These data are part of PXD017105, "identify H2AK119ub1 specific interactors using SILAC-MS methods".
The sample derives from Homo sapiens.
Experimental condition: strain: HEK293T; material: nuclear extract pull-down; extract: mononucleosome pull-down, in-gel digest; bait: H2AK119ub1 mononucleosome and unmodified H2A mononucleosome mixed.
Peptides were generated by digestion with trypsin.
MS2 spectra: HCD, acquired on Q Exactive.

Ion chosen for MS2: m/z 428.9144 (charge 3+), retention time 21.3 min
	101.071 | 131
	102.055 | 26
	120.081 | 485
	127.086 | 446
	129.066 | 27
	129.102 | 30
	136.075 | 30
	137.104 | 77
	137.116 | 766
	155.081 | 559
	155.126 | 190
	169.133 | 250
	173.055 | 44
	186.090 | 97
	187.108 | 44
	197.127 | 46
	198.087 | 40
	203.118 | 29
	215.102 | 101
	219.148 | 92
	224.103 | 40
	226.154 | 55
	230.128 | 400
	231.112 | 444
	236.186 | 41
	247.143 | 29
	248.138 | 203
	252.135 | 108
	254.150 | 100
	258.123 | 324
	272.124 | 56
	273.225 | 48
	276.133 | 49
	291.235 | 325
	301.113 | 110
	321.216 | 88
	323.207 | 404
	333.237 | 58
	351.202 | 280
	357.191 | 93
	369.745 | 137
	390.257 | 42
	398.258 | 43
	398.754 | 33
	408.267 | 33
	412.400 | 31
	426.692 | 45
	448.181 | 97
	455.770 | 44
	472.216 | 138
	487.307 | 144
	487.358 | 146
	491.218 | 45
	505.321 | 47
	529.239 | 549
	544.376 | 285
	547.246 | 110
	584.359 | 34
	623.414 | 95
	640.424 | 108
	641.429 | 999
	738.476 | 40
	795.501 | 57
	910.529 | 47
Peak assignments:
101.071 → a1
120.081 → immonium F
127.086 → internal GP-CO
137.116 → y1-H2O
155.081 → internal GP
155.126 → y1
169.133 → internal PV-CO
173.055 → internal DG
187.108 → internal VD-CO
197.127 → internal PV
215.102 → internal VD
219.148 → internal FV-CO
236.186 → internal VK[Label:13C(6)15N(2)]
247.143 → internal FV
248.138 → a2
252.135 → internal GPP
254.150 → internal GPV
258.123 → b2-H2O
272.124 → internal VDG
273.225 → y2-H2O
276.133 → b2
291.235 → y2
321.216 → y6++
333.237 → internal PVK[Label:13C(6)15N(2)]
351.202 → internal PGPV
357.191 → b3-H2O
369.745 → y7++
390.257 → internal GPVK[Label:13C(6)15N(2)]
398.258 → y8++
455.770 → y9++
472.216 → b4-H2O
487.307 → internal PGPVK[Label:13C(6)15N(2)]
487.358 → y4
529.239 → b5-H2O
544.376 → y5
547.246 → b5
584.359 → internal PPGPVK[Label:13C(6)15N(2)]
641.429 → y6
738.476 → y7
795.501 → y8
910.529 → y9
Candidates:
1. QFVDGPPGPVK[Label:13C(6)15N(2)]K[Label:13C(6)15N(2)] [0.99]
Chemical formula: C47[13C]12H93N11[15N]4O16
Calculated mass: 1283.7209 Da
Stretches of unproven order: Q1-F2, P9-V10